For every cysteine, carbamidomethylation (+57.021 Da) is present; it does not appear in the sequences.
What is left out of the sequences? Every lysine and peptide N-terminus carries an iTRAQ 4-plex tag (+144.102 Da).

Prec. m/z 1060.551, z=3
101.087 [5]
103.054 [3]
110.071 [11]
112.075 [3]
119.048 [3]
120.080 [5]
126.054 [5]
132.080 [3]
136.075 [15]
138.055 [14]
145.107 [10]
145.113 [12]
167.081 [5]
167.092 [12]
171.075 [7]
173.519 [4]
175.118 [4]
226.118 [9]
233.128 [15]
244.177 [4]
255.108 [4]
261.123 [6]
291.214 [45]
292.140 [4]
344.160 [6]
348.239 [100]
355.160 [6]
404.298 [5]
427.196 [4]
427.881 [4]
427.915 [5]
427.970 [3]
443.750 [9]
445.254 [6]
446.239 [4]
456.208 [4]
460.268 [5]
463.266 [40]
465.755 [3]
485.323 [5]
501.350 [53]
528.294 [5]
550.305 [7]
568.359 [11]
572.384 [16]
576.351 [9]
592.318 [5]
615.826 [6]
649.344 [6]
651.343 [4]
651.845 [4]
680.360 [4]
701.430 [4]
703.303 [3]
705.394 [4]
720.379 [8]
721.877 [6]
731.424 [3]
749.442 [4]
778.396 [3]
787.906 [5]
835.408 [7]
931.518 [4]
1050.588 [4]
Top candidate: IVQTYHVNMAGTNPYTTITPQEIN[+0.9840]GK
Est. probability: 0.90
Competing matches: none found
Chemical formula: C135[13C]6H223N35[15N]2O44S; Monoisotopic mass: 3178.6212 Da; Matched intensity: 58%; Stretches of unproven order: I1-Q3, T4-Y5, V7-N8, G11-T19, P20-Q21
Fragment matches: 291.214 y1 +K, 348.239 y2 +G, 463.266 y3 +N[+0.9840], 576.351 y4 +I, 705.394 y5 +E, 465.755 y7^2+ +PQ, 485.323 b3 +IVQ, 749.442 b5 +TY, 443.750 b6^2+ +H, 550.305 b8^2+ +VN, 615.826 b9^2+ +M, 651.343 b10^2+ +A, 445.254 y3-H2O, 446.239 y3-NH3, 568.359 b4-H2O, 731.424 b5-H2O, 721.877 b12-NH3^2+, 778.396 b13-H2O^2+, 226.118 internal-PQ, 233.128 internal-PY-CO, 261.123 internal-PY, 344.160 internal-AGTN, 355.160 internal-PQE, 456.208 internal-TPQE, 110.071 imm. H, 136.075 imm. Y, 651.845 b10^2+ isotope

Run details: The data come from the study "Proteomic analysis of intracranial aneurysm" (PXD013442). The sample material stems from Homo sapiens. Conditions of this sample: material: brain vessel tissue; groups in itraq mix: control and three intracranial aneurysm subgroups (pooled). Proteins were digested with trypsin. MS instrument: LTQ Orbitrap | fragmentation: HCD.